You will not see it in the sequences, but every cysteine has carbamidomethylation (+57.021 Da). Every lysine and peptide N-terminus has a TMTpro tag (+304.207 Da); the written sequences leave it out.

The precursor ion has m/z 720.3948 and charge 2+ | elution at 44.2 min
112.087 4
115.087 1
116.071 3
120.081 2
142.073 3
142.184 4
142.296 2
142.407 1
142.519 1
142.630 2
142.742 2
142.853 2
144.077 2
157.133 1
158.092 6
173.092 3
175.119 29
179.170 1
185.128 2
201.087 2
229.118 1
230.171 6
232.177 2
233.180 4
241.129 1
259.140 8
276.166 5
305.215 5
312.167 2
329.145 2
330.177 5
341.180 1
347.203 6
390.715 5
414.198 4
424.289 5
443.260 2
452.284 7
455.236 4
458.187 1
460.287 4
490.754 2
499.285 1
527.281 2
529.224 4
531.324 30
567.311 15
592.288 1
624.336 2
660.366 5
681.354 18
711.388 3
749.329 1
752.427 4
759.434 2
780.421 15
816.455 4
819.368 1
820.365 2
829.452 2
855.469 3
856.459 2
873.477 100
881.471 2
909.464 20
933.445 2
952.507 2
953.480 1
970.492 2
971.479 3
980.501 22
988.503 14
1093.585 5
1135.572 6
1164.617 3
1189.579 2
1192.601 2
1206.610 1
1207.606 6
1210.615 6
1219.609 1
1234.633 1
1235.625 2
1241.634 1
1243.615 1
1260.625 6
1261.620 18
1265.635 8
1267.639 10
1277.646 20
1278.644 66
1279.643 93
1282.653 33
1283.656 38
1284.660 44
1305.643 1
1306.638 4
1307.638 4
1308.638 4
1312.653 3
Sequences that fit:
1. FDGGVEAIATR (confidence 99%)
Modified residues: only the fixed ones | Molecular formula: C57[13C]7H103N15[15N]2O20 | Theoretical neutral mass: 1438.7741 Da | Matched intensity: 45% | Bond coverage: 10 of 10 | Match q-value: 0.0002 | Source protein: Mannosyl-oligosaccharide 1,2-alpha-mannosidase IA (MAN1A1, P33908) | Order not fixed by the main ion series: none
Peak identities: y9 at 873.477, y5 at 531.324, y1 at 175.119, b7 at 980.501, b6 at 909.464, b4 at 681.354, b2 at 567.311, b5 at 780.421, y10 at 988.503, y2-NH3 at 259.140, b1 at 452.284, y3 at 347.203, y1-NH3 at 158.092, y3-NH3 at 330.177, a1 at 424.289, b8 at 1093.585, y2 at 276.166, y6 at 660.366, whole tag at 305.215, y8 at 816.455, y4 at 460.287, a5 at 752.427, imm. R-NH3 at 112.087, b9 at 1164.617, precursor-H2O^2+ at 711.388, int(AT) at 173.092, y10-NH3 at 971.479, y9-H2O at 855.469, b3 at 624.336, imm. F at 120.081, y7 at 759.434, y4-NH3 at 443.260, a7 at 952.507, y9-NH3 at 856.459, a6 at 881.471, int(EA) at 201.087, y10-H2O at 970.492, int(DGGV) at 329.145, int(AI) at 185.128, int(VE) at 229.118, int(AI-CO) at 157.133

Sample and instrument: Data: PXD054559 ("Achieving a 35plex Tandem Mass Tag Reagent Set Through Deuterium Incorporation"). The biological material was derived from Homo sapiens. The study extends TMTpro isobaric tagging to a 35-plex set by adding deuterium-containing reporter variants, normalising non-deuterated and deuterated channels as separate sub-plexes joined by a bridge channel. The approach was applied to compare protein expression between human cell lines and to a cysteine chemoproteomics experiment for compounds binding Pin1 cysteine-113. Sample details: material: cells. Proteins were subjected to digestion with trypsin. Fragmented by HCD.